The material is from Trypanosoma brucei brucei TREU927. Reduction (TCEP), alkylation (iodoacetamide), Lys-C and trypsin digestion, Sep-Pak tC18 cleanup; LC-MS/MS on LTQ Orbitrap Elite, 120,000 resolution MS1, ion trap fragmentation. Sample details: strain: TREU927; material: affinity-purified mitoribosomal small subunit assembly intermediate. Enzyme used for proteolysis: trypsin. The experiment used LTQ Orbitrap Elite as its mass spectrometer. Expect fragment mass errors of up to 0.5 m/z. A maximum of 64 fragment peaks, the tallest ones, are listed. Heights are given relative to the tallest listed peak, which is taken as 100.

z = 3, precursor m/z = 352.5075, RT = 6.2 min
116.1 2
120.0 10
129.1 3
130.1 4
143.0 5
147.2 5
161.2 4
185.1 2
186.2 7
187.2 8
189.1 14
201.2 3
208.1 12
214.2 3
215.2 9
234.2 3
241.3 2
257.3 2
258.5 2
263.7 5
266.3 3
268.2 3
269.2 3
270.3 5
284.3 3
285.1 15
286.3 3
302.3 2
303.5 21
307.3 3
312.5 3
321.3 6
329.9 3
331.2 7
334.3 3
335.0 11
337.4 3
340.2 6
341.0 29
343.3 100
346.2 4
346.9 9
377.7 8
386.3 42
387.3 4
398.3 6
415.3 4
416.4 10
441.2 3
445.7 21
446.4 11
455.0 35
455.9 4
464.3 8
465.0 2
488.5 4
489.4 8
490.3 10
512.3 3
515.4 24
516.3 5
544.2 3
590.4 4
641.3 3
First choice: FHLNEMHK - 0.99
Elemental formula: C47H70N14O12S | Calculated monoisotopic mass: 1054.5018 Da | Precursor error: -1.1 ppm | Intensity explained: 26% | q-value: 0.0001 | Protein: RNA-editing substrate-binding complex 6 protein domain-containing protein (Tb11.02.5390, Q384R6) | Position in protein: 281-288 | Neutral mass: 1054.501 Da | Stretches of unproven order: L3-N4
Labelled peaks:
- 147.2: y1
- 284.3: y2
- 415.3: y3
- 208.1: y3++
- 544.2: y4
- 386.3: y6++
- 455.0: y7++
- 285.1: b2
- 512.3: b4
- 641.3: b5
- 346.9: p-H2O+++
- 120.0: F immonium